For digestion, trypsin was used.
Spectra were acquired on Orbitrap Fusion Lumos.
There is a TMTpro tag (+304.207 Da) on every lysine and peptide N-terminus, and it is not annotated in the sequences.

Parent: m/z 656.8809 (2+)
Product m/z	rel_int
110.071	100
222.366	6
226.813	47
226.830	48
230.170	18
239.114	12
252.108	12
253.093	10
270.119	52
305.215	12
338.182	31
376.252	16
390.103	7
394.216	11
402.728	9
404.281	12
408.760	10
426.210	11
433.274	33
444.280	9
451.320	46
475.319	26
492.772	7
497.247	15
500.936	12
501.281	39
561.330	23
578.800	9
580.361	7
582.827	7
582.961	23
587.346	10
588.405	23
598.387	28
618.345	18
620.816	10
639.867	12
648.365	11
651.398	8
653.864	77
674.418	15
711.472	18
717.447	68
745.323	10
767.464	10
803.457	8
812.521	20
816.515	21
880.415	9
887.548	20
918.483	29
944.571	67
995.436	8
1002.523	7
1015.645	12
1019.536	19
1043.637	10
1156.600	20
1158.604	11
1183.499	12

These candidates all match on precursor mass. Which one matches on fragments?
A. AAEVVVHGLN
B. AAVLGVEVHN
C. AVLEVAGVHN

Answer: C
Tally of matched b and y ions: 1 for A, 4 for B and 11 for C.

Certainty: 99%
Ion assignments: 110.071 = imm H, 252.108 = y2-H2O+, 253.093 = y2-NH3+, 270.119 = y2+, 305.215 = intact tag, 376.252 = b1+, 426.210 = y4+, 475.319 = b2+, 497.247 = y5+, 588.405 = b3+, 648.365 = parent-NH3++, 717.447 = b4+, 816.515 = b5+, 887.548 = b6+, 944.571 = b7+, 1015.645 = a8+, 1043.637 = b8+